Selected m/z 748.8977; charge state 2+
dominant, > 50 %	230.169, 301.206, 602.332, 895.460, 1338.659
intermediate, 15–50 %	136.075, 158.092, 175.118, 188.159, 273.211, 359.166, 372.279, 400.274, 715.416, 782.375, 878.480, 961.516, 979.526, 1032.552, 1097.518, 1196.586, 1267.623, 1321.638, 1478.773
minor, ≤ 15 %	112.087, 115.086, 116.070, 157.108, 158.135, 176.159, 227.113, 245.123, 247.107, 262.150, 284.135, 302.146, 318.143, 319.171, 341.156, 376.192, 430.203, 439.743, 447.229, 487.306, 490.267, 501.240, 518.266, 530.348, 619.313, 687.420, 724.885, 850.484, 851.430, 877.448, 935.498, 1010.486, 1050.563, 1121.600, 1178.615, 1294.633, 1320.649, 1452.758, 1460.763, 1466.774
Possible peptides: {"(+229.16)-AVSDIYTAAGGSR": "very high, 99%"}
Molecular formula: C61[13C]4H106N17[15N]O22; Theoretical neutral mass: 1495.7834 Da; Precursor error: -1.7 ppm; Matched intensity: 79%; Cleavages seen: 12 of 12; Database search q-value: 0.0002; Protein match: Uncharacterized protein (NEMVEDRAFT_v1g207976, A7S7G8); Residues: 461-473; Precursor neutral mass: 1495.781 Da; Residues the ladder does not order: none
Fragment matches:
175.118 y1
262.150 y2
319.171 y3
376.192 y4
447.229 y5
518.266 y6
619.313 y7
782.375 y8
895.460 y9
1010.486 y10
1097.518 y11
1196.586 y12
301.206 b1
400.274 b2
487.306 b3
602.332 b4
715.416 b5
878.480 b6
979.526 b7
1050.563 b8
1121.600 b9
1178.615 b10
157.108 y1-18
158.092 y1-17
245.123 y2-17
302.146 y3-17
359.166 y4-17
430.203 y5-17
501.240 y6-17
877.448 y9-18
961.516 b7-18
1032.552 b8-18
273.211 a1
372.279 a2
687.420 a5
850.484 a6
112.087 R-17 immonium
136.075 Y immonium
230.169 intact tag

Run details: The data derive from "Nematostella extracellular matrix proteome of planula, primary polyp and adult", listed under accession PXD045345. Taxon: Nematostella vectensis. Recorded for this sample: material: decellularized mesoglea (extracellular matrix). The digesting enzyme was trypsin. Instrument used: Q Exactive.